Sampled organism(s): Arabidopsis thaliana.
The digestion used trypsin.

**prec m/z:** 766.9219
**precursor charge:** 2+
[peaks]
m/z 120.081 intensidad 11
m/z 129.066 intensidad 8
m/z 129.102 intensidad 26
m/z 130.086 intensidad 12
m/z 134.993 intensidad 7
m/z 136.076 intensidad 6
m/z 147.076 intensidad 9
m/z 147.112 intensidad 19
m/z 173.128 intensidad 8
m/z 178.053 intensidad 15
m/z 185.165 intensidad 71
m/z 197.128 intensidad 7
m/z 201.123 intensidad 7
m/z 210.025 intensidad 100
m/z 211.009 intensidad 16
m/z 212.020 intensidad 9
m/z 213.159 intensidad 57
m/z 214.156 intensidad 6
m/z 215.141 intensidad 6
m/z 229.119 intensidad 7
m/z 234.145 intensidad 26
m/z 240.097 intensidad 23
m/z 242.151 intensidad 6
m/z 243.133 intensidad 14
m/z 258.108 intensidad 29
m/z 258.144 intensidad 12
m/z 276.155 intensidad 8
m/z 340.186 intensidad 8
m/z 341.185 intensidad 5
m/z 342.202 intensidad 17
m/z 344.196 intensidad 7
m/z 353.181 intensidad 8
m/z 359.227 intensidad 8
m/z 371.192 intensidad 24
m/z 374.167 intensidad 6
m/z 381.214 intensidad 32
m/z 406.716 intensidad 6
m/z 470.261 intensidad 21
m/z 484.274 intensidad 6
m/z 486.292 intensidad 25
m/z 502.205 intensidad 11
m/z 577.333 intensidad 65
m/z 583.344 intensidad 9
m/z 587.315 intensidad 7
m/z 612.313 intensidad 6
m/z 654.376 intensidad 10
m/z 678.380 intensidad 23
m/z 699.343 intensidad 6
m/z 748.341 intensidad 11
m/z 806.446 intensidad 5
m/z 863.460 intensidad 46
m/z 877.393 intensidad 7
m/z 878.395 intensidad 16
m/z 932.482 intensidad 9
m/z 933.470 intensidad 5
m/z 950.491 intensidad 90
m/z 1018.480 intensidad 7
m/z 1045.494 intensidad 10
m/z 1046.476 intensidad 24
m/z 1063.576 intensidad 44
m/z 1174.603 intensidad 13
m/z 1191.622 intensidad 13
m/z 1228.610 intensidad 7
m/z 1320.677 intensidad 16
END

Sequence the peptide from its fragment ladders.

Given a precursor m/z of 766.9219 and a charge of 2+, the neutral mass equals 1531.829 Da.

y series, C-terminal residue first, counted from water plus a proton (19.018):
y1 147.112: +128.094 = K
y2 234.145: +87.033 = S
y3 381.214: +147.069 = F
y5 577.333: +196.119 = tentatively P + V, order unknown
y6 678.380: +101.047 = T
y7 806.446: +128.066 = Q
y8 863.460: +57.014 = G
y9 950.491: +87.031 = S
y10 1063.576: +113.085 = L/I
y12 1320.677: +257.101 = tentatively A + W, or C(+57.02) + P, or E + Q, order unknown
Between the last y ion and the whole peptide (MH+): 212.16 = tentatively L/I + V, order unknown

b ions: N-terminus first, starting mass one proton (1.007):
b2 213.159: +212.152 = tentatively L/I + V, order unknown
b3 342.202: +129.043 = E
b4 470.261: +128.059 = Q
b5 583.344: +113.083 = L/I

Together the steps give {212.152}EQLSGQT{196.119}FSK, with each open stretch written as its mass. Read L as L or I.

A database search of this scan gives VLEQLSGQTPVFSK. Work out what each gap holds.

212.152 = VL (calculated 212.152)
196.119 = PV (calculated 196.121)
Peptide mass: 1531.825 Da (calculated).

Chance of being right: 99%
Assignments: 120.08 imm. F, 129.10 y1-H2O, 130.09 y1-NH3, 147.11 y1, 173.13 int LS-CO, 185.17 a2, 197.13 int PV, 201.12 int LS, 213.16 b2, 214.16 int QL-CO, 234.15 y2, 240.10 int EQ-H2O, 242.15 int QL, 243.13 int LE, 258.11 int EQ, 258.14 int LSG, 342.20 b3, 344.20 int PVF, 353.18 int LEQ-H2O, 371.19 int LEQ, 374.17 int SGQT, 381.21 y3, 470.26 b4, 484.27 int LEQL, 577.33 y5, 583.34 b5, 587.32 y11-H2O²⁺, 678.38 y6, 806.45 y7, 863.46 y8, 932.48 y9-H2O, 933.47 y9-NH3, 950.49 y9, 1063.58 y10, 1174.60 y11-NH3, 1320.68 y12